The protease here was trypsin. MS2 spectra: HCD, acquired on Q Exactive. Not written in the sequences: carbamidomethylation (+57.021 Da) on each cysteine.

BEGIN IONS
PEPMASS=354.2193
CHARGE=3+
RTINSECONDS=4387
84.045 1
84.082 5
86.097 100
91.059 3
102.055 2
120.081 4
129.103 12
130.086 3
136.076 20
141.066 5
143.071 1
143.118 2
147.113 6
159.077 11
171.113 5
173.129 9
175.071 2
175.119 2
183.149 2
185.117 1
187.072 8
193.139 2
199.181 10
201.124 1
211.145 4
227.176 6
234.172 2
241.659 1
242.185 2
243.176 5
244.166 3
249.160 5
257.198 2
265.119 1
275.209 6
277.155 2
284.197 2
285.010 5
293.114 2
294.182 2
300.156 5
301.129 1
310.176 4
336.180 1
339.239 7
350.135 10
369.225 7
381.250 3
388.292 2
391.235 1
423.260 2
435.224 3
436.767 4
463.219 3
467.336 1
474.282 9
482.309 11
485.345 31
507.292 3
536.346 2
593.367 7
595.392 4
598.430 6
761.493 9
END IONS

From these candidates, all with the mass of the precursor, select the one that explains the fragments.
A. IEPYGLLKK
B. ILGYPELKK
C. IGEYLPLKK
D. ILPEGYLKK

(C)

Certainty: 0.99
Labelled peaks: immonium E-18 (84.045) | immonium K-17 (84.082) | immonium L/I (86.097) | immonium E (102.055) | y1-18 (129.103) | y1-17 (130.086) | immonium Y (136.076) | a2 (143.118) | y1 (147.113) | internal GE-28 (159.077) | b2 (171.113) | internal LP-28 (183.149) | internal GE (187.072) | internal LP (211.145) | internal LK (242.185) | y4^2+ (243.176) | internal YL-28 (249.160) | y2-18 (257.198) | internal EY-28 (265.119) | y2 (275.209) | internal YL (277.155) | internal EY (293.114) | b3 (300.156) | internal PLK (339.239) | internal GEY (350.135) | y6^2+ (381.250) | y3 (388.292) | a4 (435.224) | y7-18^2+ (436.767) | b4 (463.219) | y4-18 (467.336) | y8^2+ (474.282) | y4 (485.345) | y5 (598.430) | y6 (761.493)